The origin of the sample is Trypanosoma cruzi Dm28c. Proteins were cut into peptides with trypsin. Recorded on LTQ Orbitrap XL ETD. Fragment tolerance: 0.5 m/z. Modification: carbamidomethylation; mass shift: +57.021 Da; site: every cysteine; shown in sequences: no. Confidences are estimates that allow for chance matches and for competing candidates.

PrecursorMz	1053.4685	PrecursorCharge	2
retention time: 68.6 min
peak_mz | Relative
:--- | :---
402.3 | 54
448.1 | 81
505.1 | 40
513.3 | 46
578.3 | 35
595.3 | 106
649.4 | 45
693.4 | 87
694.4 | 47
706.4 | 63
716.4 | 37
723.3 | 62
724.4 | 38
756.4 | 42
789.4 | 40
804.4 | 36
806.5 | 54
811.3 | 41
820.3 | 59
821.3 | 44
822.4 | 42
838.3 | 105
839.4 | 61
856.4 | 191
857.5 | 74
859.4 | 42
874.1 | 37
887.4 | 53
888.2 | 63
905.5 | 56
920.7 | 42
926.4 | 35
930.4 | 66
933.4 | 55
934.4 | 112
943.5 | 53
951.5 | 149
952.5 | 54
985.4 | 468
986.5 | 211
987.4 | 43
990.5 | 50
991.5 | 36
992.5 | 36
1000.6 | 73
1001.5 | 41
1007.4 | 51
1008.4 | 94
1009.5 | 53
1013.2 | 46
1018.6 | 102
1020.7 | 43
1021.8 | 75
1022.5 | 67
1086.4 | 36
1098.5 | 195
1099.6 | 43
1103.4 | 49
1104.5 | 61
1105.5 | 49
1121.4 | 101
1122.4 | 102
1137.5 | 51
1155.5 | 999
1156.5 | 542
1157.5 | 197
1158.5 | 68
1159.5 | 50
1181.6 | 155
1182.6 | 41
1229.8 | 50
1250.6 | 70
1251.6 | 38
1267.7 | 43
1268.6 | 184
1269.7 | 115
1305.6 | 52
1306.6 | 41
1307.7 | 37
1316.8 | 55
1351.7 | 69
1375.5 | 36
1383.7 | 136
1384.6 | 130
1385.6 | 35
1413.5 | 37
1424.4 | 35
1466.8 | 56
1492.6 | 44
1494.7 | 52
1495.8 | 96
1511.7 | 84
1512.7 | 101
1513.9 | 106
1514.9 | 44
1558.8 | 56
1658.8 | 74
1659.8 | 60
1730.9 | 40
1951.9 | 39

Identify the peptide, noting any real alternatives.
* NDM(ox)AFQDIGIEYYQFVH	very strong, 99%

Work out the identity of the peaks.
y(3) 402.3
y(5) 693.4
y(6) 856.4
y(7) 985.4
y(8) 1098.5
y(9) 1155.5
y(10) 1268.6
y(11) 1383.7
y(12) 1511.7
y(12)²⁺ 756.4
y(13) 1658.8
b(4) 448.1
b(5) 595.3
b(6) 723.3
b(7) 838.3
b(8) 951.5
b(9) 1008.4
b(10) 1121.4
b(12) 1413.5
y(4)-NH3 513.3
y(9)-H2O 1137.5
y(12)-NH3 1494.7
b(6)-NH3 706.4
b(7)-H2O 820.3
b(8)-H2O 933.4
b(8)-NH3 934.4
b(9)-H2O 990.5
b(10)-H2O 1103.4
b(10)-NH3 1104.5
y(5) M+1 694.4
b(6) M+1 724.4
y(6) M+1 857.5
b(8) M+1 952.5
y(7) M+1 986.5
b(9) M+1 1009.5
y(8) M+1 1099.6
b(10)-NH3 M+1 1105.5
y(9) M+1 1156.5
y(10) M+1 1269.7
y(11) M+1 1384.6
y(13) M+1 1659.8

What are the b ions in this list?
b4, b5, b6, b7, b8, b9, b10 and b12.

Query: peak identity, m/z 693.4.
At m/z 693.4 the ion is y(5), which denotes the last 5 residues (YQFVH), charge 1+.

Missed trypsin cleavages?
None present.